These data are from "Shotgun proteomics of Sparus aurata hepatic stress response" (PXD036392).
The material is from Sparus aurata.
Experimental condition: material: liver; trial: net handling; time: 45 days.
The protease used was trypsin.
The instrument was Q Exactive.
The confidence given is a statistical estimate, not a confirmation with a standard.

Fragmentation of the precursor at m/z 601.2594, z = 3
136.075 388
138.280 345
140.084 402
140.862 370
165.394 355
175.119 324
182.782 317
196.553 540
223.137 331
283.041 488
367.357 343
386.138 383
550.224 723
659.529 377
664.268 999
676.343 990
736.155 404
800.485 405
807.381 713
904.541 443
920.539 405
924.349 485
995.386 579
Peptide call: RYDDNMEAMLEC[Carbamidomethyl]VR
ID confidence: very likely
Modified residues: carbamidomethylation on C12
Theoretical neutral mass: 1800.7593 Da
Mass error: -1.6 ppm
Share of listed intensity explained: 47%
Neutral mass: 1800.756 Da
Order taken from the database: R1-D4, M6-E7, L10-V13
Fragment matches: [(136.075, "immonium Y"), (175.119, "y1"), (550.224, "b4"), (664.268, "b5"), (676.343, "y5"), (807.381, "y6"), (924.349, "b7"), (995.386, "b8")]